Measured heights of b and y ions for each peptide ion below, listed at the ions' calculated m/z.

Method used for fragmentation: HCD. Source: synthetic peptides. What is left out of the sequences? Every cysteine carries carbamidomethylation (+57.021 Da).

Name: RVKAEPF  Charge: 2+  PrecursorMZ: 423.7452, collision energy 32
166.086 ... 7 "y1"
256.177 ... 5 "b2"
263.139 ... 100 "y2"
292.679 ... 3 "b5^2"
341.206 ... 30 "b6^2"
384.272 ... 9 "b3"
455.309 ... 14 "b4"
584.352 ... 100 "b5"

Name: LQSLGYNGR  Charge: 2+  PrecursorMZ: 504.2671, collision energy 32
175.119 ... 2 "y1"
232.140 ... 2 "y2"
242.150 ... 29 "b2"
329.182 ... 7 "b3"
340.180 ... 1 "y6^2"
346.183 ... 6 "y3"
509.247 ... 7 "y4"
566.268 ... 38 "y5"
679.352 ... 18 "y6"
766.384 ... 100 "y7"
894.443 ... 4 "y8"

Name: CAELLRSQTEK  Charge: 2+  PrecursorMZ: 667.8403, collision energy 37
147.113 ... 60 "y1"
232.075 ... 80 "b2"
276.155 ... 21 "y2"
361.118 ... 100 "b3"
377.203 ... 23 "y3"
474.202 ... 19 "b4"
552.306 ... 9 "y9^2"
587.825 ... 21 "y10^2"
592.294 ... 11 "y5"
743.387 ... 23 "b6"
748.395 ... 24 "y6"
861.479 ... 52 "y7"
958.477 ... 31 "b8"
974.563 ... 45 "y8"
1059.525 ... 22 "b9"
1103.605 ... 80 "y9"
1174.643 ... 7 "y10"
1188.568 ... 37 "b10"

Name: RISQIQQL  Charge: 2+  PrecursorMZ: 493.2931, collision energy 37
132.102 ... 15 "y1"
260.160 ... 5 "y2"
270.192 ... 4 "b2"
299.687 ... 1 "b5^2"
357.224 ... 9 "b3"
485.283 ... 100 "b4"
598.367 ... 44 "b5"
726.426 ... 39 "b6"
854.484 ... 6 "b7"

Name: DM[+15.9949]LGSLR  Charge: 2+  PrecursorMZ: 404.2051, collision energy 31
175.119 ... 17 "y1"
263.070 ... 36 "b2"
288.203 ... 4 "y2"
375.235 ... 9 "y3"
376.154 ... 1 "b3"
432.257 ... 99 "y4"
545.341 ... 100 "y5"

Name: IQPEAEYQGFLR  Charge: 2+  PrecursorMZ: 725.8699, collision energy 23
242.150 ... 30 "b2"
492.293 ... 2 "y4"
605.299 ... 100 "y10^2"
620.352 ... 1 "y5"
669.328 ... 2 "y11^2"
783.415 ... 3 "y6"
912.457 ... 2 "y7"
983.495 ... 4 "y8"
1112.537 ... 1 "y9"
1209.590 ... 52 "y10"

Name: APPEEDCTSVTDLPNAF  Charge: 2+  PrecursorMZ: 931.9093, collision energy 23
166.086 ... 4 "y1"
237.123 ... 5 "y2"
351.166 ... 5 "y3"
448.219 ... 100 "y4"
561.303 ... 9 "y5"
676.330 ... 6 "y6"
777.378 ... 13 "y7"
987.372 ... 4 "b9"
1086.441 ... 16 "b10"
1302.515 ... 11 "b12"
1415.599 ... 56 "b13"
1512.652 ... 5 "b14"

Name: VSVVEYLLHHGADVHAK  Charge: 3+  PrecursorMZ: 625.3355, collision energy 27
147.113 ... 2 "y1"
187.108 ... 25 "b2"
218.150 ... 5 "y2"
286.176 ... 11 "b3"
355.209 ... 4 "y3"
385.245 ... 4 "b4"
417.714 ... 5 "y8^2"
454.277 ... 9 "y4"
486.244 ... 6 "y9^2"
542.786 ... 8 "y10^2"
589.322 ... 2 "b10^2"
599.328 ... 7 "y11^2"
680.860 ... 30 "y12^2"
697.363 ... 8 "y7"
710.865 ... 3 "b13^2"
745.381 ... 70 "y13^2"
794.915 ... 100 "y14^2"
828.928 ... 2 "b15^2"
834.422 ... 9 "y8"
844.449 ... 62 "y15^2"
864.447 ... 2 "b16^2"
887.965 ... 56 "y16^2"
971.481 ... 5 "y9"
1084.565 ... 2 "y10"